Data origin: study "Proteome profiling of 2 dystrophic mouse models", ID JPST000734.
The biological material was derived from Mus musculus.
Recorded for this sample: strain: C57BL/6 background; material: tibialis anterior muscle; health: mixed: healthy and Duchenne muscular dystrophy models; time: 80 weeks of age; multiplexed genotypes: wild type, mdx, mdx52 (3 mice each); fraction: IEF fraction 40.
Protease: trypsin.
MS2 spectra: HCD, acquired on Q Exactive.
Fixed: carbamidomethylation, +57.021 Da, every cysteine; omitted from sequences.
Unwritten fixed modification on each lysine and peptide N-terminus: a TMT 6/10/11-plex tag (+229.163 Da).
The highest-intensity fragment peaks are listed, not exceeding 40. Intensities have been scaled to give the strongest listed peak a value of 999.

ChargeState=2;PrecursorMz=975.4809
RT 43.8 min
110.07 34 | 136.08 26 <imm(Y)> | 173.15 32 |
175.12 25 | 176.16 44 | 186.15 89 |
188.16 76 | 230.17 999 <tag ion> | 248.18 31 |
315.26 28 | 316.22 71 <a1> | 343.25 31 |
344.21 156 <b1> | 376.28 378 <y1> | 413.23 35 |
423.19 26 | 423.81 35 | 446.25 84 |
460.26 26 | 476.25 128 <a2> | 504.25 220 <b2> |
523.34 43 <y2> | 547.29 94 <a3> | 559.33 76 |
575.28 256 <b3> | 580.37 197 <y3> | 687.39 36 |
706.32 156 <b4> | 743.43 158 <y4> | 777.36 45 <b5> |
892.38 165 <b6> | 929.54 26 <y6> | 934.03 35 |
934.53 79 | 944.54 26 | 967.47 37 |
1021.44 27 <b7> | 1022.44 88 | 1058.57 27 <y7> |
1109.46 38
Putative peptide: NCAMADESVYGFK
Confidence in the match: near certain, 99%
Alternative assignments: none
Modifications: only the fixed ones; Matched intensity: 76%; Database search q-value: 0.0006; Measured neutral mass: 1948.947 Da